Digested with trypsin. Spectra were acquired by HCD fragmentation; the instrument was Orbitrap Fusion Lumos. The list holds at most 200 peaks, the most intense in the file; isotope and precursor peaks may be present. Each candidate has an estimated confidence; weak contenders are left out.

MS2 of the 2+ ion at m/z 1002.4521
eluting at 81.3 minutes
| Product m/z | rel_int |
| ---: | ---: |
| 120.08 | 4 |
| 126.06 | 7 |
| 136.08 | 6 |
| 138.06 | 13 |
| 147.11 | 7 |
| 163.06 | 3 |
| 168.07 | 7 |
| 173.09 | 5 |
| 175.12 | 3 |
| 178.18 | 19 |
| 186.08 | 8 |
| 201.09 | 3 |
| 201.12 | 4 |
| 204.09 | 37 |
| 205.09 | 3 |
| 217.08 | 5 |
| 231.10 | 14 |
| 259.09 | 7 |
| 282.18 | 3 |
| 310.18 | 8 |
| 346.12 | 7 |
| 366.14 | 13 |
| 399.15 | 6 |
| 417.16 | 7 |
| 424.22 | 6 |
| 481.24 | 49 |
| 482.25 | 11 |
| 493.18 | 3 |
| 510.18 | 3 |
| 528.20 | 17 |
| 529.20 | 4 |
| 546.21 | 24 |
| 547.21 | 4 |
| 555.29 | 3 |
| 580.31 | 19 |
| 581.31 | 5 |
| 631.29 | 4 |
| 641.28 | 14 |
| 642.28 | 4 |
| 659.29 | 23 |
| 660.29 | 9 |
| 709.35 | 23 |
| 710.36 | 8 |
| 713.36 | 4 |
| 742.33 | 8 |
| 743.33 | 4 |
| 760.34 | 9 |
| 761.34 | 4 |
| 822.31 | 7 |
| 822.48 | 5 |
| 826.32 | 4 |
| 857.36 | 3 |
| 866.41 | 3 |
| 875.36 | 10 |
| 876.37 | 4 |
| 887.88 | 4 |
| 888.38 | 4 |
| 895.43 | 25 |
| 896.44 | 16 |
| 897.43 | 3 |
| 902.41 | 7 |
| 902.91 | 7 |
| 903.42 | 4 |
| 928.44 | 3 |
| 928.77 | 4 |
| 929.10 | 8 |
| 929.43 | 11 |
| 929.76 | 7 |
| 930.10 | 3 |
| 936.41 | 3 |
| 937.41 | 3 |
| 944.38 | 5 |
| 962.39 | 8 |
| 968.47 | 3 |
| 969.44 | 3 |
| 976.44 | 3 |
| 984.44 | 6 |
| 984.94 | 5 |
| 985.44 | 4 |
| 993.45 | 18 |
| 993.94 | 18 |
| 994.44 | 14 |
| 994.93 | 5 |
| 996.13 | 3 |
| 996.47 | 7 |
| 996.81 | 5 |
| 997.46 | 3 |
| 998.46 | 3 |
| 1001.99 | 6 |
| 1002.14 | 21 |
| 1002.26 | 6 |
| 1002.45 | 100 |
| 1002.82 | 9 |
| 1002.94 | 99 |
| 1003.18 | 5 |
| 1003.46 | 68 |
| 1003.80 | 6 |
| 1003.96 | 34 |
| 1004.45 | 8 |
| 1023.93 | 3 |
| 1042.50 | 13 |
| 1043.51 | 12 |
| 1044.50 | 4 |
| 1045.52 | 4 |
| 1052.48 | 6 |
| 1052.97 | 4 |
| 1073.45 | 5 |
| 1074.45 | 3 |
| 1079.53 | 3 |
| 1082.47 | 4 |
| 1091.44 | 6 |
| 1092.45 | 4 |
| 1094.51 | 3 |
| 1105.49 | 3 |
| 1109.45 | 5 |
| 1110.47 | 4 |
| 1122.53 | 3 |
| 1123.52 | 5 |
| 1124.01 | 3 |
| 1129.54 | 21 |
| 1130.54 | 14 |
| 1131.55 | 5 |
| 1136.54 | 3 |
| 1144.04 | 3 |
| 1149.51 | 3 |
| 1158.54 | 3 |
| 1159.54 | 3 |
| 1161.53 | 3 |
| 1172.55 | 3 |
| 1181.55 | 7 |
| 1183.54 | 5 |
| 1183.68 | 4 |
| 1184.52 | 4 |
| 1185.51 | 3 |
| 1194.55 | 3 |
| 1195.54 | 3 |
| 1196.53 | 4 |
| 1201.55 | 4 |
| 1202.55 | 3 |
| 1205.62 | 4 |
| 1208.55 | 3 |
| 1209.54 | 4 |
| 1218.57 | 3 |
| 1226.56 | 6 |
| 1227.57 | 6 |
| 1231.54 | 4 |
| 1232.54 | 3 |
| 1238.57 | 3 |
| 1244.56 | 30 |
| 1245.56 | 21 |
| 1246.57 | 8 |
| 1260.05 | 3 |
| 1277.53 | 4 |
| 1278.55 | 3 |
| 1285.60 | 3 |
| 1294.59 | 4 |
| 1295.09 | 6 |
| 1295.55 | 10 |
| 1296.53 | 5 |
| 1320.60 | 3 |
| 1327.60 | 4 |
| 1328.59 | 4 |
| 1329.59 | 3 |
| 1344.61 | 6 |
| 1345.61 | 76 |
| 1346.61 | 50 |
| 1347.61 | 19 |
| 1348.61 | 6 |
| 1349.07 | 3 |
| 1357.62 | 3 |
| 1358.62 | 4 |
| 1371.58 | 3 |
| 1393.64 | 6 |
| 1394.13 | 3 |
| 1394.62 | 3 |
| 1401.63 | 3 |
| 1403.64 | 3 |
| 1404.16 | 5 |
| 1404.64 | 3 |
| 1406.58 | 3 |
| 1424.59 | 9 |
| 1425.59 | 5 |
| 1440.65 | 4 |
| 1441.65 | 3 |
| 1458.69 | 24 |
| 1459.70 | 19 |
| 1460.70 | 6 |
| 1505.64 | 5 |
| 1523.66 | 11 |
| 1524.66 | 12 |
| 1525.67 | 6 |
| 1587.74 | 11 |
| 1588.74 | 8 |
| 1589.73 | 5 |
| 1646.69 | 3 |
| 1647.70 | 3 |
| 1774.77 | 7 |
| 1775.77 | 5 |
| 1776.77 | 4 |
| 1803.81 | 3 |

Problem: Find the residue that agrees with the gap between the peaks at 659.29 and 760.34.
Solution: Subtraction gives 101.05, which matches the residue mass of threonine (T) (101.05).

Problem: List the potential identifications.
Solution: EASEEITDSFWEVGNYK
Confidence in the match: 0.99

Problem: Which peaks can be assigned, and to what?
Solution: 147.11 (y1), 310.18 (y2), 424.22 (y3), 481.24 (y4), 580.31 (y5), 709.35 (y6), 895.43 (y7), 1042.50 (y8), 1129.54 (y9), 1244.56 (y10), 1345.61 (y11), 1458.69 (y12), 1587.74 (y13), 1803.81 (y15), 902.41 (y15^2), 201.09 (b2), 417.16 (b4), 546.21 (b5), 659.29 (b6), 760.34 (b7), 875.36 (b8), 962.39 (b9), 1295.55 (b11), 1424.59 (b12), 1523.66 (b13), 1226.56 (y10-18), 1327.60 (y11-18), 399.15 (b4-18), 528.20 (b5-18), 641.28 (b6-18), 742.33 (b7-18), 857.36 (b8-18), 944.38 (b9-18), 1277.53 (b11-18), 1406.58 (b12-18), 1505.64 (b13-18), 173.09 (a2), 631.29 (a6), 993.45 (precursor-18^2), 1002.45 (precursor^2), 217.08 (internal SE), 231.10 (internal EE-28), 259.09 (internal EE), 346.12 (internal SEE), 120.08 (Imm-F), 136.08 (Imm-Y), 482.25 (y4 iso1), 529.20 (b5-18 iso1), 547.21 (b5 iso1), 581.31 (y5 iso1), 642.28 (b6-18 iso1), 660.29 (b6 iso1), 710.36 (y6 iso1), 743.33 (b7-18 iso1), 761.34 (b7 iso1), 876.37 (b8 iso1), 896.44 (y7 iso1), 897.43 (y7 iso2), 902.91 (y15^2 iso1), 903.42 (y15^2 iso2), 993.94 (precursor-18^2 iso1), 994.44 (precursor-18^2 iso2), 1043.51 (y8 iso1), 1044.50 (y8 iso2), 1130.54 (y9 iso1), 1227.57 (y10-18 iso1), 1245.56 (y10 iso1), 1246.57 (y10 iso2), 1346.61 (y11 iso1), 1347.61 (y11 iso2), 1348.61 (y11 iso3), 1425.59 (b12 iso1), 1459.70 (y12 iso1), 1460.70 (y12 iso2), 1524.66 (b13 iso1), 1525.67 (b13 iso2), 1588.74 (y13 iso1), 1589.73 (y13 iso2)